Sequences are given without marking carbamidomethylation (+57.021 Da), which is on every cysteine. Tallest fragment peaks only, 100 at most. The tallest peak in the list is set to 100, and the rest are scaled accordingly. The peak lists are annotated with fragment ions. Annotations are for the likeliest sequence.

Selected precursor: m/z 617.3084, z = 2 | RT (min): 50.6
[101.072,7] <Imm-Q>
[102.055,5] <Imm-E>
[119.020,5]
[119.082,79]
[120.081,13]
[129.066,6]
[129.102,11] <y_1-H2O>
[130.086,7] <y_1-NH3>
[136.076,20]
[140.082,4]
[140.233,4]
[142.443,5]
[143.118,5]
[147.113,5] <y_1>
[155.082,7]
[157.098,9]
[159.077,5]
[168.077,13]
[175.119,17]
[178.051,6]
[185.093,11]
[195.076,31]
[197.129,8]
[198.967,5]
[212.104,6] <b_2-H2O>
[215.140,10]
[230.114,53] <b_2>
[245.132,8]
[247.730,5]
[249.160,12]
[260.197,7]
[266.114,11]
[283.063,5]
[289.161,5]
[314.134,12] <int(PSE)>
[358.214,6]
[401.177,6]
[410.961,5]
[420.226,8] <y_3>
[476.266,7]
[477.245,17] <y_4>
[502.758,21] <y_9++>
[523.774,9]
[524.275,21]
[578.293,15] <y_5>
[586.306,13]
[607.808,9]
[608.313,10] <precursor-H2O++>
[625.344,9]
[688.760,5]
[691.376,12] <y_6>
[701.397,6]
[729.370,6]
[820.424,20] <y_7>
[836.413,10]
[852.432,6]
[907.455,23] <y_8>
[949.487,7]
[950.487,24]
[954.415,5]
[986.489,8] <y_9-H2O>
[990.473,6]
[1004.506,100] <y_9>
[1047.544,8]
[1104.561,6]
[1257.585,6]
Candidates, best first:
1. TQPSELTGSWK (very strong, 99%)
Formula: C54H84N14O19
Theoretical neutral mass: 1232.6037 Da
Precursor error: -1.2 ppm
Bonds covered: 8 of 10
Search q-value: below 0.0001
Precursor neutral mass: 1232.602 Da

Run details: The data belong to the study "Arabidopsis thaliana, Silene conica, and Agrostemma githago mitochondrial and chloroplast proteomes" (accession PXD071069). The study asks how loss of mitochondrial tRNA and ribosomal protein genes has reshaped the mitochondrial translation machinery, by comparing proteomes of purified mitochondria, purified chloroplasts and total leaf tissue across flowering plants with different mitochondrial gene content. Two biological replicates were taken per species and sample type. This subset holds the Arabidopsis thaliana purified chloroplast replicates. Cleaved with trypsin. The instrument was Q Exactive HF, and the fragmentation method was HCD.